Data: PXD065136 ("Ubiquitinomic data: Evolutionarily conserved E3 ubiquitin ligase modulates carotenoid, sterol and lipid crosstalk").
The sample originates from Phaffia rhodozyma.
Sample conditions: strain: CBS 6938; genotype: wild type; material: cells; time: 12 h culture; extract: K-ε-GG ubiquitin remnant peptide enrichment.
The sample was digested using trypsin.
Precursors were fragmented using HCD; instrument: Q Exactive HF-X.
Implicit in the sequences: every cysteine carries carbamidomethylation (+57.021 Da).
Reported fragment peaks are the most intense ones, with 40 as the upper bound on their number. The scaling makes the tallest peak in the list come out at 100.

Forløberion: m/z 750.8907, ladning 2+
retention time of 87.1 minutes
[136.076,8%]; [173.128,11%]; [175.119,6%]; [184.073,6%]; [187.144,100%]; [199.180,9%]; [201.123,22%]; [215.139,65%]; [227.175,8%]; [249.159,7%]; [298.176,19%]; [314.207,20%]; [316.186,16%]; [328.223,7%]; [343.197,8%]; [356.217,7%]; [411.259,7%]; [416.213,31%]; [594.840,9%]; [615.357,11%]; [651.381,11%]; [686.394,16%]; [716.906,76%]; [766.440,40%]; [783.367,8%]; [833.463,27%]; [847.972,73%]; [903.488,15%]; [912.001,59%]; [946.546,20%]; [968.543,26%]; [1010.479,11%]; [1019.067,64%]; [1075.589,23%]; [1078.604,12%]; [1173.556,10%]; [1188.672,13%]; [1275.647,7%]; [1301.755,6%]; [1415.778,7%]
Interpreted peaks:
187.144: a(2)
215.139: b(2)
416.213: y(4)
1173.556: y(11)
136.076: immonium Y
783.367: y(7)
328.223: b(3)
Possible sequences:
- TLLYGGIFGYPGDK (90%)
Mods: none
Molecular formula: C72H105N15O20
Theoretical neutral mass: 1499.7660 Da
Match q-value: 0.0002
Protein match: Fructose-1,6-bisphosphatase (A0A0F7SSY9)
Position in protein: 266-279
Order not fixed by the main ion series: T1-L2, Y4-I7, F8-Y10, P11-K14
Likely interfering peptide: SILLELFASQRPK, charge 2, m/z 751.44; its peaks: b(2) 201.123, b(3) 314.207, y(5) 615.357, y(6) 686.394, y(7) 833.463, y(8) 946.546, y(9) 1075.589, y(10) 1188.672, y(11) 1301.755